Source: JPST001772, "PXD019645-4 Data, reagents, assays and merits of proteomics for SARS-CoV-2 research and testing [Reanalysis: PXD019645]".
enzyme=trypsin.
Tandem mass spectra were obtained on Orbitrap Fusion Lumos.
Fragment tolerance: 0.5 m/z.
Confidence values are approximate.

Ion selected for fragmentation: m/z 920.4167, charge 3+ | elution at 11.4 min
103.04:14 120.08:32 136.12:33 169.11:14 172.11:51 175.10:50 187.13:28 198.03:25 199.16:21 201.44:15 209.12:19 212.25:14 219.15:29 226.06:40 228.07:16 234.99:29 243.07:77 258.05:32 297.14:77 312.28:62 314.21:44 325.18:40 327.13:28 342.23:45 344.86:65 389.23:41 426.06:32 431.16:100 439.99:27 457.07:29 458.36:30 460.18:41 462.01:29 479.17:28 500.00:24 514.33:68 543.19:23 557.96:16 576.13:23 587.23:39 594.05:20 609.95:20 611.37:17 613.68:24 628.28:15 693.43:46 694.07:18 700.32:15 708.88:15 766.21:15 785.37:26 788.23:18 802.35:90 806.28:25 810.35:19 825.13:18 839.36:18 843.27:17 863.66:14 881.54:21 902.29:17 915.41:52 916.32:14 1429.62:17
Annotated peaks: 175.10 (y1) | 457.07 (y4) | 514.33 (y5) | 628.28 (y6) | 802.35 (y8) | 915.41 (y9) | 458.36 (y9^2) | 187.13 (b2) | 258.05 (b3) | 342.23 (y3-H2O) | 169.11 (b2-H2O) | 327.13 (b4-H2O) | 120.08 (immonium F) | 916.32 (y9 M+1)
Sequences that fit:
1) ADASSTPSFQQAFASSC(cam)TISSNGPGQR, probability 0.90
Mods: carbamidomethylation on C17 | Chemical formula: C113H175N35O44S | Calculated monoisotopic mass: 2758.2253 Da | Intensity explained: 26% | Bonds covered: 8 of 26 | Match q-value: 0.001